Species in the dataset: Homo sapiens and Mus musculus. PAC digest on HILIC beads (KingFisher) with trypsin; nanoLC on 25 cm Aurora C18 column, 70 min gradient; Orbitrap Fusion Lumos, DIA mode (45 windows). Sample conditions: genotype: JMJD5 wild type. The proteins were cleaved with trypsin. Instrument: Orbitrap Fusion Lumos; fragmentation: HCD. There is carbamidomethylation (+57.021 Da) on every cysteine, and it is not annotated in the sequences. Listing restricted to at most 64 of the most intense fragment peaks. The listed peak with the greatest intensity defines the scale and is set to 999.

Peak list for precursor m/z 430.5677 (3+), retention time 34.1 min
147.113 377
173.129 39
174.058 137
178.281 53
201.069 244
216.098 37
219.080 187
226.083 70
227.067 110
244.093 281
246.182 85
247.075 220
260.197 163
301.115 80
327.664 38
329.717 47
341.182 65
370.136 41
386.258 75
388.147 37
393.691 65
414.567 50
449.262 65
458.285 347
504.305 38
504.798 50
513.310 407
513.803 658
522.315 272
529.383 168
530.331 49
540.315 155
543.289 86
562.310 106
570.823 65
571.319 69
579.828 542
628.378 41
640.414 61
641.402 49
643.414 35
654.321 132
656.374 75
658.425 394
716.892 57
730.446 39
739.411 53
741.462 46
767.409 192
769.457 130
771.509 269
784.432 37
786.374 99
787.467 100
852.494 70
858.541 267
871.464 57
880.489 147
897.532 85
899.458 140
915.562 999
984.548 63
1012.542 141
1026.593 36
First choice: MDQGSIERILK
Confidence: 99%
Mods: none; Monoisotopic mass: 1288.6809 Da; Precursor error: +0.3 ppm; Explained intensity: 65%; Cleavages seen: 9 of 10; Measured neutral mass: 1288.681 Da
Labelled peaks:
147.11 y1
260.20 y2
529.38 y4
658.43 y5
329.72 y5++
771.51 y6
386.26 y6++
858.54 y7
915.56 y8
458.29 y8++
522.32 y9++
579.83 y10++
247.08 b2
640.41 y5-H2O
641.40 y5-NH3
1026.59 y9-NH3
513.31 y9-H2O++
513.80 y9-NH3++
570.82 y10-H2O++
571.32 y10-NH3++
219.08 a2
216.10 internal-DQ-CO
244.09 internal-DQ
301.12 internal-DQG
388.15 internal-DQGS